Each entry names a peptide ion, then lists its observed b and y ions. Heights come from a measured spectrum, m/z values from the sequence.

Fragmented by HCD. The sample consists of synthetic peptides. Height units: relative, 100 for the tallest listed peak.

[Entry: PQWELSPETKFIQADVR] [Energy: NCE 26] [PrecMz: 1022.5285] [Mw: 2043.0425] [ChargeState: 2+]
> 175.119 : 10 y(1)
> 226.119 : 33 b(2)
> 274.187 : 76 y(2)
> 412.198 : 20 b(3)
> 460.251 : 5 y(4)
> 541.241 : 37 b(4)
> 588.310 : 11 y(5)
> 652.354 : 4 y(11)²⁺
> 654.325 : 23 b(5)
> 701.394 : 10 y(6)
> 741.357 : 38 b(6)
> 816.933 : 6 y(14)²⁺
> 848.462 : 15 y(7)
> 909.973 : 49 y(15)²⁺
> 967.452 : 7 b(8)
> 974.002 : 11 y(16)²⁺
> 976.557 : 5 y(8)
> 1068.500 : 7 b(9)
> 1077.605 : 8 y(9)
> 1206.648 : 6 y(10)
> 1303.700 : 100 y(11)
> 1343.663 : 5 b(11)
> 1390.733 : 61 y(12)
> 1456.747 : 8 b(12)
> 1503.817 : 23 y(13)
> 1632.859 : 10 y(14)
> 1770.870 : 29 b(15)
> 1818.938 : 12 y(15)

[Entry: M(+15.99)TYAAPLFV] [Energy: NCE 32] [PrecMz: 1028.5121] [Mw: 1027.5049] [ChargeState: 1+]
> 249.090 : 57 b(2)
> 265.155 : 59 y(2)
> 378.239 : 6 y(3)
> 412.154 : 51 b(3)
> 475.292 : 100 y(4)
> 483.191 : 62 b(4)
> 546.329 : 18 y(5)
> 554.228 : 23 b(5)
> 651.281 : 3 b(6)
> 764.365 : 4 b(7)
> 911.433 : 3 b(8)

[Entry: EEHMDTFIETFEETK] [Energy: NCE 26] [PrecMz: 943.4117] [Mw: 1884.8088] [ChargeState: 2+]
> 147.113 : 3 y(1)
> 248.160 : 19 y(2)
> 377.203 : 6 y(3)
> 396.151 : 46 b(3)
> 506.246 : 12 y(4)
> 527.192 : 18 b(4)
> 642.219 : 17 b(5)
> 653.314 : 5 y(5)
> 743.266 : 11 b(6)
> 754.362 : 18 y(6)
> 814.369 : 100 y(13)²⁺
> 878.890 : 11 y(14)²⁺
> 883.404 : 21 y(7)
> 996.488 : 24 y(8)
> 1003.419 : 12 b(8)
> 1132.462 : 11 b(9)
> 1143.557 : 17 y(9)
> 1233.509 : 4 b(10)
> 1244.604 : 19 y(10)
> 1359.631 : 34 y(11)
> 1490.672 : 26 y(12)

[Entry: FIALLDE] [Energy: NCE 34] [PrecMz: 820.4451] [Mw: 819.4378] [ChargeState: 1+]
> 148.060 : 3 y(1)
> 261.160 : 41 b(2)
> 263.087 : 15 y(2)
> 332.197 : 100 b(3)
> 376.171 : 9 y(3)
> 445.281 : 39 b(4)
> 489.255 : 5 y(4)
> 558.365 : 4 b(5)
> 560.293 : 5 y(5)
> 673.392 : 2 b(6)

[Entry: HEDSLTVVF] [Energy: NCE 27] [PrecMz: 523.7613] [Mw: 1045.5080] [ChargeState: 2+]
> 166.086 : 46 y(1)
> 265.155 : 34 y(2)
> 267.109 : 3 b(2)
> 342.153 : 6 b(6)²⁺
> 382.136 : 2 b(3)
> 391.688 : 3 b(7)²⁺
> 469.168 : 1 b(4)
> 582.252 : 8 b(5)
> 683.299 : 39 b(6)
> 782.368 : 100 b(7)
> 881.436 : 30 b(8)

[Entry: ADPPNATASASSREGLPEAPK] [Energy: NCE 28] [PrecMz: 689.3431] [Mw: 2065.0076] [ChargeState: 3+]
> 244.166 : 40 y(2)
> 315.203 : 20 y(3)
> 621.328 : 10 y(12)²⁺
> 700.362 : 10 y(14)²⁺
> 750.886 : 20 y(15)²⁺
> 786.405 : 20 y(16)²⁺
> 843.426 : 30 y(17)²⁺
> 891.953 : 100 y(18)²⁺
> 940.479 : 50 y(19)²⁺

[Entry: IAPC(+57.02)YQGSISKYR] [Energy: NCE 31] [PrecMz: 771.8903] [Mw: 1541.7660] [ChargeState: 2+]
> 175.119 : 3 y(1)
> 185.128 : 4 b(2)
> 338.182 : 3 y(2)
> 466.277 : 2 y(3)
> 551.288 : 2 y(9)²⁺
> 553.309 : 4 y(4)
> 631.303 : 12 y(10)²⁺
> 666.393 : 3 y(5)
> 679.830 : 100 y(11)²⁺
> 715.348 : 12 y(12)²⁺
> 753.425 : 4 y(6)
> 810.447 : 18 y(7)
> 938.505 : 14 y(8)
> 1101.569 : 23 y(9)
> 1261.599 : 9 y(10)
> 1358.652 : 9 y(11)

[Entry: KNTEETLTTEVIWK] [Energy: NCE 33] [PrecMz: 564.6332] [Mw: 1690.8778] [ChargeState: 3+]
> 147.113 : 48 y(1)
> 243.145 : 9 b(2)
> 333.192 : 100 y(2)
> 344.193 : 10 b(3)
> 352.167 : 8 b(6)²⁺
> 388.221 : 5 y(6)²⁺
> 438.745 : 5 y(7)²⁺
> 446.276 : 38 y(3)
> 459.232 : 7 b(8)²⁺
> 473.235 : 16 b(4)
> 545.345 : 41 y(4)
> 574.278 : 8 b(10)²⁺
> 602.278 : 36 b(5)
> 674.387 : 51 y(5)
> 703.326 : 97 b(6)
> 775.435 : 69 y(6)
> 816.410 : 38 b(7)
> 876.483 : 79 y(7)
> 917.457 : 4 b(8)
> 989.567 : 5 y(8)
> 1147.548 : 3 b(10)

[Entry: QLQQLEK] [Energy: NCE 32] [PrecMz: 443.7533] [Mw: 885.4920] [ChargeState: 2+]
> 147.113 : 100 y(1)
> 242.150 : 27 b(2)
> 259.153 : 3 y(4)²⁺
> 276.155 : 60 y(2)
> 323.182 : 3 y(5)²⁺
> 370.208 : 32 b(3)
> 379.724 : 3 y(6)²⁺
> 389.239 : 55 y(3)
> 498.267 : 3 b(4)
> 517.298 : 50 y(4)
> 645.357 : 57 y(5)
> 740.394 : 7 b(6)
> 758.441 : 17 y(6)